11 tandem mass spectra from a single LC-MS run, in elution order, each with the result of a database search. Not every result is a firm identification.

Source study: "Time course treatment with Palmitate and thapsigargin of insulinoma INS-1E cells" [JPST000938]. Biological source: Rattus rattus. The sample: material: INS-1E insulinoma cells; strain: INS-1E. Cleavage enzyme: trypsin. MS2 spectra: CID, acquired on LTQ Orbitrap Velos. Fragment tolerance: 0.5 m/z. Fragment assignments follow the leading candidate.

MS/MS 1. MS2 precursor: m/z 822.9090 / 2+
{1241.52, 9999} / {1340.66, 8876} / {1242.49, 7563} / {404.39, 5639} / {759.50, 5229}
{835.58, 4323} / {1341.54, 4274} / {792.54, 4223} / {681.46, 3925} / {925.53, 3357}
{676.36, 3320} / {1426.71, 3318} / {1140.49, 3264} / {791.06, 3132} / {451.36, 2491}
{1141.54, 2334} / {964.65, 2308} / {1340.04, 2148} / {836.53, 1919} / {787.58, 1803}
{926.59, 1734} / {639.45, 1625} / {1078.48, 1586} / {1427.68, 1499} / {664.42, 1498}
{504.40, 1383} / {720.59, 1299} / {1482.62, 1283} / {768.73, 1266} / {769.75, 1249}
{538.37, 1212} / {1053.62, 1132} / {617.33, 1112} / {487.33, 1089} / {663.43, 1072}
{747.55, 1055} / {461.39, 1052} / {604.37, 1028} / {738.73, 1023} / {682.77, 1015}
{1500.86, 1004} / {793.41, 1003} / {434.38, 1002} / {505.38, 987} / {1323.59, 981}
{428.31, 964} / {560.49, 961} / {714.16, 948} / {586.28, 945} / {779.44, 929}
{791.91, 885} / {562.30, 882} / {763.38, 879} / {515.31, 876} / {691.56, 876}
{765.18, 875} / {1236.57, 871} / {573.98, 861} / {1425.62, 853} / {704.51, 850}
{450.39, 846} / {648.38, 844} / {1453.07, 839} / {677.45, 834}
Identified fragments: 681.46 = y6, 925.53 = y8, 1053.62 = y9, 1140.49 = y10, 1241.52 = y11, 404.39 = b1, 720.59 = b4, 835.58 = b5, 964.65 = b6, 1236.57 = b9, 1323.59 = b10, 663.43 = y6-H2O, 664.42 = y6-NH3, 487.33 = b2-H2O, 836.53 = b5 13C, 926.59 = y8 13C, 1141.54 = y10 13C, 1242.49 = y11 13C
Peptide matches:
1. [iTRAQ8plex]-VTSQDENSASFR | 99%
Mass error: -1.4 ppm
Share of listed intensity explained: 42%
Precursor neutral mass: 1643.803 Da
Residues whose order the peaks leave open: N7-A9, F11-R12

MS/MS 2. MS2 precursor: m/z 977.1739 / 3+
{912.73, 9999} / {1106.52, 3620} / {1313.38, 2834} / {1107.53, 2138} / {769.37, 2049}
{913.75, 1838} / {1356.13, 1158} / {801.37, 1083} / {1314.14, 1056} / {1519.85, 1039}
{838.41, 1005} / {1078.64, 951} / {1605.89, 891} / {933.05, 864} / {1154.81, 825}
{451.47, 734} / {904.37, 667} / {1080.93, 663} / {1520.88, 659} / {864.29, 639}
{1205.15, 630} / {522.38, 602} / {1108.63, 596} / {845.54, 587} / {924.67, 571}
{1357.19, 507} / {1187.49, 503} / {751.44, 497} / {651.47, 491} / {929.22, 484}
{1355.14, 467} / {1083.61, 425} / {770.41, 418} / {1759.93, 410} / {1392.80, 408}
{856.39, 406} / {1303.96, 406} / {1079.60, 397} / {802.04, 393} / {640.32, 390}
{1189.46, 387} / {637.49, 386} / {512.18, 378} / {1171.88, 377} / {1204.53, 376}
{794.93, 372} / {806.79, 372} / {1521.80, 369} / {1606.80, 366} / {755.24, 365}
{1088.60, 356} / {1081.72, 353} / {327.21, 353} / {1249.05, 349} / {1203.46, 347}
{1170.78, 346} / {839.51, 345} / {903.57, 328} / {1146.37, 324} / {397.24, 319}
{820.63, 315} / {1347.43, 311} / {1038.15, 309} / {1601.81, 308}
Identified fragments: none
Peptide matches: unassigned
Precursor neutral mass: 2928.500 Da

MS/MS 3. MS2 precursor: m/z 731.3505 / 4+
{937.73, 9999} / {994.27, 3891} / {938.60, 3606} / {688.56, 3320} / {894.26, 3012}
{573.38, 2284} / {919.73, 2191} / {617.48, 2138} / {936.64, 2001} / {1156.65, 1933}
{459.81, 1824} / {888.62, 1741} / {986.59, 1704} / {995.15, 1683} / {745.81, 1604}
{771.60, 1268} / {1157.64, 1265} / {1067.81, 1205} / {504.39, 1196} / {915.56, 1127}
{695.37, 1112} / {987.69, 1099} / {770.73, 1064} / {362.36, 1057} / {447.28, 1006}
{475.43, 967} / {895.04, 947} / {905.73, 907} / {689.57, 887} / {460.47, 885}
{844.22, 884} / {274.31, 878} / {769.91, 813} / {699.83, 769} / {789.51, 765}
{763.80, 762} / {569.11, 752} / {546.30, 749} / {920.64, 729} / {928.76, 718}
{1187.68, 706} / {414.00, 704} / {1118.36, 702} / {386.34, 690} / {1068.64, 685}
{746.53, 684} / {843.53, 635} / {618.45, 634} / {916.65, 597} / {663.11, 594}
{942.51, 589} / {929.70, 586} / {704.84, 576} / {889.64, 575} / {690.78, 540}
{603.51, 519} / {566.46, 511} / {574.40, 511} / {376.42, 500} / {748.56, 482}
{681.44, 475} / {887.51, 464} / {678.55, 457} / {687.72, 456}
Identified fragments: 274.31 = y2, 566.46 = y4, 681.44 = y5, 699.83 = y11++, 843.53 = y13++, 894.26 = y14++, 937.73 = y15++, 994.27 = y16++, 1067.81 = y17++, 1118.36 = y18++, 745.81 = y18+++, 376.42 = b1, 447.28 = b2, 504.39 = b3, 617.48 = b4, 688.56 = b5, 789.51 = b6, 936.64 = b7, 771.60 = b6-H2O, 618.45 = b4 13C, 689.57 = b5 13C
Peptide matches:
1. [iTRAQ8plex]-AAGLATM[Oxidation]ISTMRPDIDNM[Dioxidation]DEYVR | 80%
Precursor neutral mass: 2921.373 Da

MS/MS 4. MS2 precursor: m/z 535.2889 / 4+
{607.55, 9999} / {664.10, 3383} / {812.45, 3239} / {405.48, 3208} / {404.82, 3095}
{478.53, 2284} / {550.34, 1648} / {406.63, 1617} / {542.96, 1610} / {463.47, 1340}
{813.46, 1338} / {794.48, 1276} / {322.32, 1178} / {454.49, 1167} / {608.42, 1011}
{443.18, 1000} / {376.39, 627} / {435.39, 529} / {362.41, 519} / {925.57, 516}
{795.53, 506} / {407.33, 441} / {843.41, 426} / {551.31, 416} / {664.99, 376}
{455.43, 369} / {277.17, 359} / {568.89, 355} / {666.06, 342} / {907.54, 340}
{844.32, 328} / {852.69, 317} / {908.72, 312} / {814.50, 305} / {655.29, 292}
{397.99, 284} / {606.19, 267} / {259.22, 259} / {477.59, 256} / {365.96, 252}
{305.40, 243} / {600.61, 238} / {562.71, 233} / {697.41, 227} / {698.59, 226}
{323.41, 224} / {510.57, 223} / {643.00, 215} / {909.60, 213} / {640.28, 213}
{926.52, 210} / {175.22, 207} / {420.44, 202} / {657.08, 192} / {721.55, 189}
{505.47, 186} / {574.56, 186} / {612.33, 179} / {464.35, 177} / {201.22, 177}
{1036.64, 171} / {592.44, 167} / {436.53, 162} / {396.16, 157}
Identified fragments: 175.22 = y1, 322.32 = y2, 435.39 = y3, 550.34 = y4, 697.41 = y5, 812.45 = y6, 925.57 = y7, 463.47 = y7++, 376.39 = b1, 404.82 = b2++, 478.53 = b3++, 542.96 = b4++, 607.55 = b5++, 664.10 = b6++, 852.69 = b9++, 794.48 = y6-H2O, 907.54 = y7-H2O, 454.49 = y7-H2O++, 436.53 = y3 13C, 551.31 = y4 13C, 795.53 = y6-H2O 13C, 813.46 = y6 13C, 926.52 = y7 13C
Peptide matches:
1. [iTRAQ8plex]-AK[iTRAQ8plex]FEELN[Deamidated]M[Oxidation]DLFR | 95%
Mass error: -3.5 ppm
Share of listed intensity explained: 68%
Protein match: Endoplasmic reticulum chaperone BiP (Hspa5, P06761)
Precursor neutral mass: 2137.126 Da
Residues whose order the peaks leave open: none

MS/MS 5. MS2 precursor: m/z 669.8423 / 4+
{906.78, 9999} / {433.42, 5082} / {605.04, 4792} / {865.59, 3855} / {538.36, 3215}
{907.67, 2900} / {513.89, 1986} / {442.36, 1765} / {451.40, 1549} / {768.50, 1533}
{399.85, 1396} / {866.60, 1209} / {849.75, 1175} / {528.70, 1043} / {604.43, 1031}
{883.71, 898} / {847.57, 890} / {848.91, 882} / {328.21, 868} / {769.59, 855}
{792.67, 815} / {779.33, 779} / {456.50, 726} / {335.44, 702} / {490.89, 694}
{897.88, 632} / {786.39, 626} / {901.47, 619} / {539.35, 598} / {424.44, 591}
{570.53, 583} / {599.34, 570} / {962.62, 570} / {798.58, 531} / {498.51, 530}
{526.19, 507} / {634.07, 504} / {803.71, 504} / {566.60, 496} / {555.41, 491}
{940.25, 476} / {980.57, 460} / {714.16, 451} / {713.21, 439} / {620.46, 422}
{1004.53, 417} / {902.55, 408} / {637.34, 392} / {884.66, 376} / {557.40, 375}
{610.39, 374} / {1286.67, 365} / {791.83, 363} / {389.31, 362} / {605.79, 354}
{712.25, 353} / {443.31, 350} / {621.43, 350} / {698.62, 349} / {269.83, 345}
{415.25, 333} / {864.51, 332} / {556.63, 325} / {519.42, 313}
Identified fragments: 451.40 = y1, 538.36 = y2, 768.50 = y4, 865.59 = y5, 980.57 = y6, 490.89 = y6++, 883.71 = y12++, 940.25 = y13++, 1004.53 = y14++, 442.36 = b1, 555.41 = b2, 335.44 = b3++, 798.58 = b4, 399.85 = b4++, 456.50 = b5++, 513.89 = b6++, 570.53 = b7++, 1286.67 = b8, 792.67 = b10++, 528.70 = b10+++, 848.91 = b11++, 906.78 = b12++, 605.04 = b12+++, 847.57 = y5-H2O, 962.62 = y6-H2O, 433.42 = y1-H2O or y5++, 443.31 = b1 13C, 539.35 = y2 13C, 866.60 = y5 13C
Peptide matches:
1. [iTRAQ8plex]-HLNEIDLFHC[Carbamidomethyl]IDPN[Deamidated]DSK[iTRAQ8plex] | 90%
Mass error: -2.8 ppm
Share of listed intensity explained: 70%
Protein match: Prostaglandin E synthase 3 (Ptges3, P83868)
Precursor neutral mass: 2675.340 Da
Residues whose order the peaks leave open: H9-C10, N14-D15

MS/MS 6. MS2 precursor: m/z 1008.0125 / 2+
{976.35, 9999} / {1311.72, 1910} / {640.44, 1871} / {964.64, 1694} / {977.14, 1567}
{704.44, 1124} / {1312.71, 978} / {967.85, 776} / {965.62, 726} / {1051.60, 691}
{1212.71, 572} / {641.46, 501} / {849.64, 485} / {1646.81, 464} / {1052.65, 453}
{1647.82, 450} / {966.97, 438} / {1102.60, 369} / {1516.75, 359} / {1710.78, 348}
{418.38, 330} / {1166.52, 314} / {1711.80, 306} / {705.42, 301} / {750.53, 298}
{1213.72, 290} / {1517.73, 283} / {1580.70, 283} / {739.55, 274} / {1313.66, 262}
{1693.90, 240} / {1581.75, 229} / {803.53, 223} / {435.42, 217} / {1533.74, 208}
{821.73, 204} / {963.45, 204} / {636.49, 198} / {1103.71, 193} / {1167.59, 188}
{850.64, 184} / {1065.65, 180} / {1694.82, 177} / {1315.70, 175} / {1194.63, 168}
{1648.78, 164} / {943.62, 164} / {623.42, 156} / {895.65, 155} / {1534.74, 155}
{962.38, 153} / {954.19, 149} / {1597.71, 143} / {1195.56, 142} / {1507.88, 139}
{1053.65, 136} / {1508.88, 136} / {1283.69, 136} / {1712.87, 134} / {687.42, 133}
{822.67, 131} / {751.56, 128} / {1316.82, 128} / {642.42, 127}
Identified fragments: 704.44 = y6, 803.53 = y7, 1051.60 = y9, 1166.52 = y10, 418.38 = b1, 636.49 = b2, 750.53 = b3, 849.64 = b4, 964.64 = b5, 1065.65 = b6, 1212.71 = b7, 1311.72 = b8, 1507.88 = b10, 1693.90 = b12, 1580.70 = y13-NH3, 705.42 = y6 13C, 751.56 = b3 13C, 850.64 = b4 13C, 965.62 = b5 13C, 1052.65 = y9 13C, 1167.59 = y10 13C, 1213.72 = b7 13C, 1312.71 = b8 13C, 1508.88 = b10 13C, 1581.75 = y13-NH3 13C, 1694.82 = b12 13C
Peptide matches:
1. [iTRAQ8plex]-LW[Dioxidation]NVDTFVPVGEM[Oxidation]R | 90%
Mass error: -1.6 ppm
Share of listed intensity explained: 36%
Protein match: Kinesin-like protein KIF21A (Kif21a, D3ZCG2)
Precursor neutral mass: 2014.010 Da
Residues whose order the peaks leave open: P9-V10, G11-E12, M13-R14

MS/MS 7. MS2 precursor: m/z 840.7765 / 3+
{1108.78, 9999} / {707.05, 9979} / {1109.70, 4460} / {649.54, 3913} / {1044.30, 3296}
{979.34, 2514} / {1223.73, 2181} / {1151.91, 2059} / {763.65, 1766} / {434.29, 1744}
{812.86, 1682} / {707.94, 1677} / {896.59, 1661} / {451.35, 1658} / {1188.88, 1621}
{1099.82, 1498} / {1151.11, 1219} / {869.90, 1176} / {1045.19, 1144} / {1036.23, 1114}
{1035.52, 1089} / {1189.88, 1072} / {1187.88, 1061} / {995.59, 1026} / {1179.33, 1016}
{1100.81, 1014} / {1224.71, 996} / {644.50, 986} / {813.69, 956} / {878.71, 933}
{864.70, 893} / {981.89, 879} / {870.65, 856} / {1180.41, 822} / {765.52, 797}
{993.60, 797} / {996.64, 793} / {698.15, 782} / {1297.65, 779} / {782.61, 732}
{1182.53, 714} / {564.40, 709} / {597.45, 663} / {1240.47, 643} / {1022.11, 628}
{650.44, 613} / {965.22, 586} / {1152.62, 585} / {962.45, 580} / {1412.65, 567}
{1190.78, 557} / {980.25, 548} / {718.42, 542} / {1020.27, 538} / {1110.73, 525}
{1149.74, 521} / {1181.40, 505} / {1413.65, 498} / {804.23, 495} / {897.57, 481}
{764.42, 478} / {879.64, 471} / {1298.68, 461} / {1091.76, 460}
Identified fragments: 451.35 = y1, 564.40 = y2, 782.61 = y3, 896.59 = y4, 995.59 = y5, 1108.78 = y6, 1223.73 = y7, 962.45 = y14++, 1044.30 = y15++, 434.29 = b1, 597.45 = b2, 1182.53 = b8, 1297.65 = b9, 649.54 = b9++, 1412.65 = b10, 707.05 = b10++, 763.65 = b11++, 812.86 = b12++, 869.90 = b13++, 979.34 = b14++, 765.52 = y3-NH3, 1091.76 = y6-NH3, 897.57 = y4 13C, 996.64 = y5 13C, 1109.70 = y6 13C, 1224.71 = y7 13C, 1298.68 = b9 13C, 1413.65 = b10 13C
Peptide matches:
1. [iTRAQ8plex]-EYTAGREADDIVNW[Dioxidation]LK[iTRAQ8plex] | 90%
Mass error: -1.6 ppm
Share of listed intensity explained: 64%
Protein match: Protein disulfide-isomerase (P4hb, P04785)
Precursor neutral mass: 2519.308 Da
Residues whose order the peaks leave open: T3-A8

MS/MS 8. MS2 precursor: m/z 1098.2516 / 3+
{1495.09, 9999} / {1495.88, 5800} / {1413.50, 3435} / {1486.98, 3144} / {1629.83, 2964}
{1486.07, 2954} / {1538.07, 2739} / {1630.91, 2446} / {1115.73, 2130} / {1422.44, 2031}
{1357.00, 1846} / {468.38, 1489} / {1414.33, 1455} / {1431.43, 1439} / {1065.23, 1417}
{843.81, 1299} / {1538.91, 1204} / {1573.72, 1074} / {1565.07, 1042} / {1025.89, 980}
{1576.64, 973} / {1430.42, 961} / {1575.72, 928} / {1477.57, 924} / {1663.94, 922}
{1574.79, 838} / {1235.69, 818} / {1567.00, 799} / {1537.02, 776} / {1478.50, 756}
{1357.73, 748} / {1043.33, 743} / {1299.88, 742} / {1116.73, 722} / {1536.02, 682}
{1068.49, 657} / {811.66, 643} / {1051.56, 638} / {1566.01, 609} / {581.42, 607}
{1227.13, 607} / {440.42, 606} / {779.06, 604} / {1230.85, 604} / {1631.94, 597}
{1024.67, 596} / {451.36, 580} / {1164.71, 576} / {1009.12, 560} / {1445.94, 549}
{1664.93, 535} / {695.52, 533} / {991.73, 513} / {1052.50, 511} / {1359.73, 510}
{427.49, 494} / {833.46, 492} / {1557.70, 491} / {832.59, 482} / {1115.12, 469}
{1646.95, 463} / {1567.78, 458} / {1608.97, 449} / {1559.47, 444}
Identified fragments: 451.36 = y1, 1663.94 = y12, 832.59 = y12++, 1065.23 = y16++, 1299.88 = y20++, 1357.00 = y21++, 1413.50 = y22++, 468.38 = b1, 581.42 = b2, 695.52 = b3, 1051.56 = b6, 1164.71 = b7, 1629.83 = b11, 1043.33 = b15++, 1646.95 = y12-NH3, 440.42 = a1, 1052.50 = b6 13C, 1630.91 = b11 13C, 1664.93 = y12 13C
Peptide matches:
1. [iTRAQ8plex]-YINENLIINTDELGRDC[Carbamidomethyl]LINAAK[iTRAQ8plex] + a sodium ion in place of a proton (+21.982 Da) (site open) | 40%
Precursor neutral mass: 3291.733 Da

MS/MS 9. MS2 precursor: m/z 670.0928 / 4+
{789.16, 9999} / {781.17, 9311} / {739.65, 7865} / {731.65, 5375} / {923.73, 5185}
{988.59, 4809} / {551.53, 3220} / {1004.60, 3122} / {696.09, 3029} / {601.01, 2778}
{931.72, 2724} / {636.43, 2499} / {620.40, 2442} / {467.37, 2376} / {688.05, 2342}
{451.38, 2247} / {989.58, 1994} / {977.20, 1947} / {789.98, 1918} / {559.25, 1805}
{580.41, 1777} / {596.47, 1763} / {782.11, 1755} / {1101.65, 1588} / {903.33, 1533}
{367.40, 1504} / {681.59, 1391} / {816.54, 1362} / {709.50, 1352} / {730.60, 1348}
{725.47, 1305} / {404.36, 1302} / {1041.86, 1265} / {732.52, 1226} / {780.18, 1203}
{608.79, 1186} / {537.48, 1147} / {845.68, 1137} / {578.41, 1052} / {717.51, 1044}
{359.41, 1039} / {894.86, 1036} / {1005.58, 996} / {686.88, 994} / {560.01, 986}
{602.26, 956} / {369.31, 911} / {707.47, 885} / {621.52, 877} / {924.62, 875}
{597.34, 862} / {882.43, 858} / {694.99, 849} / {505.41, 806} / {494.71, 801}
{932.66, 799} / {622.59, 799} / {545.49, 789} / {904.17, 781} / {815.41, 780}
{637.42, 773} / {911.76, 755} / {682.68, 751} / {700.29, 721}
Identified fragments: 451.38 = y1, 580.41 = y2, 709.50 = y3, 696.09 = y8++, 739.65 = y9++, 789.16 = y10++, 845.68 = y11++, 931.72 = y13++, 404.36 = b1, 505.41 = b2, 620.40 = b3, 717.51 = b4, 816.54 = b5, 988.59 = b7, 1101.65 = b8, 551.53 = b8++, 601.01 = b9++, 911.76 = b14++, 621.52 = b3 13C, 989.58 = b7 13C
Peptide matches:
1. [iTRAQ8plex]-VTDPVGDIVSFM[Dioxidation]HSFEEK[iTRAQ8plex] | 85%
Mass error: -5.4 ppm
Share of listed intensity explained: 43%
Precursor neutral mass: 2676.342 Da
Residues whose order the peaks leave open: G6-D7, F11-S14

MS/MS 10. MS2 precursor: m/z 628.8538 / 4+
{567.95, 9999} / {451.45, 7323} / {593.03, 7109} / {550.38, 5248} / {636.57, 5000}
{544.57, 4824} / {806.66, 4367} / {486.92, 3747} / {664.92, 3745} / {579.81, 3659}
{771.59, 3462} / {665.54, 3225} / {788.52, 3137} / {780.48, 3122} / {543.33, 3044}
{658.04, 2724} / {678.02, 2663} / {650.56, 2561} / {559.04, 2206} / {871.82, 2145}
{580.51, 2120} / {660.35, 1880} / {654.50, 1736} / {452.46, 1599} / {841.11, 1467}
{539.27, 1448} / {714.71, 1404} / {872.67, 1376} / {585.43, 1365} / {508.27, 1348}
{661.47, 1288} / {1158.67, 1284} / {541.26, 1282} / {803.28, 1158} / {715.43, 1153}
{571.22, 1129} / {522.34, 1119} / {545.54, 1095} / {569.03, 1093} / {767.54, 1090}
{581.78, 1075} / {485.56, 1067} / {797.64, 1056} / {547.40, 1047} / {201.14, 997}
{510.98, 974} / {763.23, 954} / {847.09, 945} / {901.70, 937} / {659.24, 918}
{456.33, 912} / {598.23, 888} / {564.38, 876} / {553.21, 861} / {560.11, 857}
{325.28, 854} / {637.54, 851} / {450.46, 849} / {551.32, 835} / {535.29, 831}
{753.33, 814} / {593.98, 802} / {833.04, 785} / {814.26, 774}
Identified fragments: 451.45 = y1, 564.38 = y2, 593.03 = y7++, 678.02 = y9++, 806.66 = y12++, 547.40 = b2, 660.35 = b3, 788.52 = b4, 901.70 = b5, 1158.67 = b8, 579.81 = b8++, 636.57 = b9++, 664.92 = b10++, 544.57 = y6++ or b7++, 452.46 = y1 13C
Peptide matches:
1. [iTRAQ8plex]-ELLQLADALGPSIC[Carbamidomethyl]M[Dioxidation]LK[iTRAQ8plex] | 85%
Mass error: -1.6 ppm
Share of listed intensity explained: 37%
Protein match: Uridine 5'-monophosphate synthase (Umps, A0ABK0M2N2)
Precursor neutral mass: 2511.386 Da
Residues whose order the peaks leave open: E1-L2, A6-A8, P11-M15

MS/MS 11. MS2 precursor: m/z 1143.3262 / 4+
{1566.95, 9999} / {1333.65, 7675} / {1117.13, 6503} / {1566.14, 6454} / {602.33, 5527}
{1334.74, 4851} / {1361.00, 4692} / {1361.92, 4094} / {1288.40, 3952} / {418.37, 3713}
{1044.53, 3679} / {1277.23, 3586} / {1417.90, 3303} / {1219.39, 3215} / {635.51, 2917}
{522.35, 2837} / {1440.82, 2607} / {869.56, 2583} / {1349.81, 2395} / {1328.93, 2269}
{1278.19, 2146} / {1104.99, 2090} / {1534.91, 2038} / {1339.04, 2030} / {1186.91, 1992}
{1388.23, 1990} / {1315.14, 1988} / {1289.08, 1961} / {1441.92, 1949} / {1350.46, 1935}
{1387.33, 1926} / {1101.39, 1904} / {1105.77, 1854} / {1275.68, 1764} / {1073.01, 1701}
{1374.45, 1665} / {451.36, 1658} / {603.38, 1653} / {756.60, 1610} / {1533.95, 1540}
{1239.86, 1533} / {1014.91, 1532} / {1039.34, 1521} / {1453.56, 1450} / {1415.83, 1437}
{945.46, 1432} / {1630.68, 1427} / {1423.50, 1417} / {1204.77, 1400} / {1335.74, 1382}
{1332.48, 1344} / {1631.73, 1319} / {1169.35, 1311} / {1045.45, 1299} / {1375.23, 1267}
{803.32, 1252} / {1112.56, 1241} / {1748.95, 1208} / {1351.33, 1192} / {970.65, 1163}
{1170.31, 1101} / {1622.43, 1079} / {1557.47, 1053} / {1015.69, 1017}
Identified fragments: 451.36 = y1, 522.35 = y2, 635.51 = y3, 803.32 = y10++, 1169.35 = y16++, 1332.48 = y19++, 1361.00 = y20++, 1566.14 = y24++, 1044.53 = y24+++, 1630.68 = y25++, 418.37 = b1, 1440.82 = b10, 1374.45 = b33+++, 945.46 = y21+++ or y12++, 1441.92 = b10 13C
Peptide matches:
1. [iTRAQ8plex]-IC[Carbamidomethyl]DP[Oxidation]GLTSFEPEALGNLVEGM[Oxidation]DFHRFYFENLLAK[iTRAQ8plex] | 20%
2. [iTRAQ8plex]-IC[Carbamidomethyl]DP[Oxidation]GLTSFEPEALGNLVEGMDFH[Oxidation]RFYFENLLAK[iTRAQ8plex] | 15%
Positional isomers that this scan does not fully resolve.
Precursor neutral mass: 4569.276 Da